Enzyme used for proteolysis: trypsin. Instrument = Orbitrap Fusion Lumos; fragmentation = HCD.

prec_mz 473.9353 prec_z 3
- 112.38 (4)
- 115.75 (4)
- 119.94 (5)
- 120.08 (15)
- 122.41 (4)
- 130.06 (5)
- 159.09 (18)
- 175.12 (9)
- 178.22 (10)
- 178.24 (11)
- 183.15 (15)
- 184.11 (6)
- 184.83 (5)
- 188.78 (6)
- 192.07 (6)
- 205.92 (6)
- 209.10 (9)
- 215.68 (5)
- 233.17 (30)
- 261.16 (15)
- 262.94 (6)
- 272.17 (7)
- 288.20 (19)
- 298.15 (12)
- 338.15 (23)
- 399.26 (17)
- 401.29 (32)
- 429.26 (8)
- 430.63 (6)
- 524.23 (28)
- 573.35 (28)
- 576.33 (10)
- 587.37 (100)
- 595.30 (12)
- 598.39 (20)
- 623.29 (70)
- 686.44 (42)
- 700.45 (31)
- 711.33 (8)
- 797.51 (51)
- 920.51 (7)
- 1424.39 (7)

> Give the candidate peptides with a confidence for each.
AHEWVPLWLLR, high, 99%

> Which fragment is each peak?
159.09 -> W immonium, 175.12 -> y1, 209.10 -> b2, 288.20 -> y2, 338.15 -> b3, 399.26 -> y6++, 401.29 -> y3, 524.23 -> b4, 587.37 -> y4, 595.30 -> a5, 623.29 -> b5, 700.45 -> y5, 797.51 -> y6

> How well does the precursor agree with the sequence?
m/z (calc) = 473.9347; error = +1.3 ppm.

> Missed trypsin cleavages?
Missed sites: 0.

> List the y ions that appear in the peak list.
y1, y2, y3, y4, y5 and y6.

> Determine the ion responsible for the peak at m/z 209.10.
The peak at m/z 209.10 is assigned to b2, which represents the first 2 residues (AH), charge 1+.